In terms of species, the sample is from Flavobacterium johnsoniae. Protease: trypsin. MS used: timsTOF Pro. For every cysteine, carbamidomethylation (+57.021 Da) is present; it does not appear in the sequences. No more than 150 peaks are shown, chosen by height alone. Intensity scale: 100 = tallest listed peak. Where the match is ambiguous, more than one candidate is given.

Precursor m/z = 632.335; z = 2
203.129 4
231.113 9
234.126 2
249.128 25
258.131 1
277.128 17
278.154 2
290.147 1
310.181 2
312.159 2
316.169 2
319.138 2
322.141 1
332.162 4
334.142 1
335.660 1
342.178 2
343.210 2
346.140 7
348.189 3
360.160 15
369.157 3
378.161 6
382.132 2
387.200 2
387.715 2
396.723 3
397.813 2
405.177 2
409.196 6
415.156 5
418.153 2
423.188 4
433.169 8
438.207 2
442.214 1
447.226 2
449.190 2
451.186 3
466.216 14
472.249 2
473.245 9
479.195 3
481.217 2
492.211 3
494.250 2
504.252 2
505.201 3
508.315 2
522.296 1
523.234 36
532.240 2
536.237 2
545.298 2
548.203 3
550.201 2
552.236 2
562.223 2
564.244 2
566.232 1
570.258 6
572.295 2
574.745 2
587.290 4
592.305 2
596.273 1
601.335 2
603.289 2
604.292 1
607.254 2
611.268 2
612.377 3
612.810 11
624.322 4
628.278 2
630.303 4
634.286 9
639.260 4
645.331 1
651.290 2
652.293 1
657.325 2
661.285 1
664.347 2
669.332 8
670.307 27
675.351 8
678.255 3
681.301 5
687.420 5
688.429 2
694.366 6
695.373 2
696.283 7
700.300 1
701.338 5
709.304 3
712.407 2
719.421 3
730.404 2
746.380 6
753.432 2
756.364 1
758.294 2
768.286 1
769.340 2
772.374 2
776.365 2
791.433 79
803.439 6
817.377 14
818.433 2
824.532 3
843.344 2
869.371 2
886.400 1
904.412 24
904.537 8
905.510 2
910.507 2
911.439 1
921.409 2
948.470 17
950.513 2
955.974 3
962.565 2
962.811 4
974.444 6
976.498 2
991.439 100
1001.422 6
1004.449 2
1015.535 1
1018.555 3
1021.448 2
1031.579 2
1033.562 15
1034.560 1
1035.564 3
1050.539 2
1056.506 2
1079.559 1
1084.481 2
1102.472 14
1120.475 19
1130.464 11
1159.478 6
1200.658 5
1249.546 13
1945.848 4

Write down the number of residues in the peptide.
It contains 11 residues.

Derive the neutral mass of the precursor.
1262.655 Da, where the mass equals 2 times (m/z − 1.00728).

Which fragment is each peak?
{"508.315": "y4+", "791.433": "y7+", "1033.562": "y9+", "360.160": "b3+", "473.245": "b4+", "756.364": "b7+", "310.181": "y5-H2O++", "332.162": "a3+", "1034.560": "y9+ iso1"}

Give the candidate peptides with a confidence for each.
1. MVEIPGETFLK	high, 99%

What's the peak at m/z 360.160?
The peak at m/z 360.160 belongs to b3+, i.e. the first 3 residues (MVE), charge 1+.

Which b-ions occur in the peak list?
b3, b4 and b7.

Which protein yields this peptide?
NAD kinase (nadK, A5FJ93), residues 270 to 280.

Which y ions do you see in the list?
y4, y7 and y9.